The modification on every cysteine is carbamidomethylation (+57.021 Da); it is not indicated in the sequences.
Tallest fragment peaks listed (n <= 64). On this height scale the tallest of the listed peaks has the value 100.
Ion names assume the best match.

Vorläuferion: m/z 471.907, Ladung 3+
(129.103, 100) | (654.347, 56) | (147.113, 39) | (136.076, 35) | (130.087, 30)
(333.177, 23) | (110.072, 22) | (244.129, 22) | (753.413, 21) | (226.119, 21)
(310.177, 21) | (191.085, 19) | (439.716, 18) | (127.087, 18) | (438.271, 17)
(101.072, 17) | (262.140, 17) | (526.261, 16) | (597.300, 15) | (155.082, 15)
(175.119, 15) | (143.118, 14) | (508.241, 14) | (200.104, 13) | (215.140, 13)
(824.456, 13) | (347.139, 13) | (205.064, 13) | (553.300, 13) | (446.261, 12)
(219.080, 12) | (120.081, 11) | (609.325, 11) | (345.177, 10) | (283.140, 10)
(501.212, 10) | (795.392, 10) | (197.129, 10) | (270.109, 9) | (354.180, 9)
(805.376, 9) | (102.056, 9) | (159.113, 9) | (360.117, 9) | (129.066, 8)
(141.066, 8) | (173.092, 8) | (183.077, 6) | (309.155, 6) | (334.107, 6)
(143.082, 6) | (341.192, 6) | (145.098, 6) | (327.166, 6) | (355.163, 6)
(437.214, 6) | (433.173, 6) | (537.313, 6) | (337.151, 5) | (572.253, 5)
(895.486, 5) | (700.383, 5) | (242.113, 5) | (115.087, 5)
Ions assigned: y1 +K at 147.113; y2 +Y at 310.177; y3 +K at 438.271; y4 +D at 553.300; y5 +T at 654.347; y6 +V at 753.413; y7 +A at 824.456; y8 +A at 895.486; b2 +M[Oxidation]A at 219.080; b3 +Q at 347.139; y1-18 at 129.103; y1-17 at 130.087; b2-64 at 155.082; b3-64 at 283.140; b4-64 at 354.180; b5-18 at 501.212; b6-64 at 526.261; b6-18 at 572.253; b7-64 at 597.300; a2 at 191.085; internal-ATA-18 at 226.119; internal-ATA at 244.129; internal-TDK-18 at 327.166; internal-TDK at 345.177; internal-TDKY at 508.241; immonium Q at 101.072; immonium Y at 136.076
Interpretation: M[Oxidation]AQATAAVTDKYK
Est. probability: 99%
Other contenders: n/a
Backbone bonds with an ion: 10 of 12
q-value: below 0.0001
Source protein: TRAP transporter solute receptor, DctP family (L490_1293, A0ABR4R806)
Location: 306-318
Neutral mass: 1412.699 Da
Stretches of unproven order: M1-A2, A4-T5

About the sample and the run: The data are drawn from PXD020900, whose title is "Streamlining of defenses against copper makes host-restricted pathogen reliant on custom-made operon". Material from Bordetella bronchiseptica was analysed. Conditions of this sample: material: cells; medium: Stainer-Scholte medium. Cleaved with trypsin. The data come from Q Exactive.